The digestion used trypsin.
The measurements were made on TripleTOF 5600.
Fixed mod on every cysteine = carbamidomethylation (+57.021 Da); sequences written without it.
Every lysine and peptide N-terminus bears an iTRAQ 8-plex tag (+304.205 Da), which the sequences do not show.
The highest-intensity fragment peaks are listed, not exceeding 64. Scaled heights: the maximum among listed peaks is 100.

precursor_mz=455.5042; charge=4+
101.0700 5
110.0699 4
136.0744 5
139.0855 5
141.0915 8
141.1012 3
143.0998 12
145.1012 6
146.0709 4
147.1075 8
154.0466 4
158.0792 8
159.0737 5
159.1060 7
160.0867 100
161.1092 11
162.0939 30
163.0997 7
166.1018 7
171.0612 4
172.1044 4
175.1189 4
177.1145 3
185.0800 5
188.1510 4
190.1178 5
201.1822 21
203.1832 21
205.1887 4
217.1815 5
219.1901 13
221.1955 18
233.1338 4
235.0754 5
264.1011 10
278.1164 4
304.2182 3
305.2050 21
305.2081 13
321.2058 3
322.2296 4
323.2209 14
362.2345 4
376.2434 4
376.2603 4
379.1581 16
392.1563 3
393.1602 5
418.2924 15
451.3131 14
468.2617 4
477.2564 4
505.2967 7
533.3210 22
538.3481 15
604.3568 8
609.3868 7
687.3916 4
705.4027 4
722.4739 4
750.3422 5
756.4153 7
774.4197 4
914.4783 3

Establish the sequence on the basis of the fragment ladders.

A precursor at m/z 455.5042 with charge 4+ means a neutral mass of 1817.988 Da.

y series, read from the C-terminus, beginning at water plus a proton (19.018):
y1 451.3131: +432.2953 = K(+304.21)
y2 538.3481: +87.0350 = S
y3 609.3868: +71.0387 = A
y4 722.4739: +113.0871 = L/I
MH+ exceeds the last y ion by 1096.52, corresponding to an unassigned stretch

Start at 1.007 (a proton) and follow the b series from the N-terminus:
b1 418.2924: +417.2851 = L/I with the terminal +304.21
b2 533.3210: +115.0286 = D
b3 604.3568: +71.0358 = A
b4 705.4027: +101.0459 = T

Across the two ladders, b 705.4027 to the complement of y 722.4739: 392.13 = an unassigned stretch

These steps get as far as LDAT{392.13}LASK, leaving the gaps open. Each L may be isoleucine.

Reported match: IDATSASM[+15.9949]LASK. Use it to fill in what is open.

SASM[+15.9949] accounts for the 392.13 gap (calc. 392.137).
The peptide's calculated mass is 1818.002 Da.

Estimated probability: 0.99
Labelled peaks: 305.2081 = cleaved tag | 418.2924 = b1 | 451.3131 = y1 | 533.3210 = b2 | 538.3481 = y2 | 604.3568 = b3 | 609.3868 = y3 | 687.3916 = b4-H2O | 705.4027 = b4 | 722.4739 = y4 | 774.4197 = b5-H2O